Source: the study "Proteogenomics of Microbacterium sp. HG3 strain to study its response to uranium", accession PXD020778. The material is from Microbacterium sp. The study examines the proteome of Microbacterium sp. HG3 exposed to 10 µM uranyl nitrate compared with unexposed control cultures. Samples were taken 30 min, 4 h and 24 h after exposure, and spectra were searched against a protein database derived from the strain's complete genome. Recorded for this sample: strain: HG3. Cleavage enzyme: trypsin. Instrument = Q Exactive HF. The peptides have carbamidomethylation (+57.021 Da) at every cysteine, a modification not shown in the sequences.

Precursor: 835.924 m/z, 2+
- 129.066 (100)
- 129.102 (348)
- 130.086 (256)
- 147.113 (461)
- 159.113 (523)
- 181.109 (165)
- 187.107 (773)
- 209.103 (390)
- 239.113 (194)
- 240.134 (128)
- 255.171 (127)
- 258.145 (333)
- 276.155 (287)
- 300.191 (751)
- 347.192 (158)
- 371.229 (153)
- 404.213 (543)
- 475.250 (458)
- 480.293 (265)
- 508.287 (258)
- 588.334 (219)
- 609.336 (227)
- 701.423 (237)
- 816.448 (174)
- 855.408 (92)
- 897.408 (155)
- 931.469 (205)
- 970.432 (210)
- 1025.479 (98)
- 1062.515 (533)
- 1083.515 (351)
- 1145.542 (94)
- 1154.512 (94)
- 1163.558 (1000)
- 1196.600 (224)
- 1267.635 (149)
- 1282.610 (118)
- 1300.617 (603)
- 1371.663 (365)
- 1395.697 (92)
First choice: SVIAHTMDDLLAGAEK
Estimated probability: 99%
Other contenders: none found
Modifications: none | Monoisotopic mass: 1669.8345 Da | Explained intensity: 95% | Bonds covered: 14 of 15 | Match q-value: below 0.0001 | Order taken from the database: S1-V2
Assignments: 129.07 (internal AG), 129.10 (y1-H2O), 130.09 (y1-NH3), 147.11 (y1), 159.11 (a2), 181.11 (internal AH-CO), 187.11 (b2), 209.10 (internal AH), 239.11 (internal HT), 258.15 (y2-H2O), 276.16 (y2), 300.19 (b3), 347.19 (y3), 371.23 (b4), 404.21 (y4), 475.25 (y5), 480.29 (a5), 508.29 (b5), 588.33 (y6), 609.34 (b6), 701.42 (y7), 816.45 (y8), 855.41 (b8), 931.47 (y9), 970.43 (b9), 1062.52 (y10), 1083.52 (b10), 1145.54 (y11-H2O), 1163.56 (y11), 1196.60 (b11), 1267.64 (b12), 1282.61 (y12-H2O), 1300.62 (y12), 1371.66 (y13), 1395.70 (b14)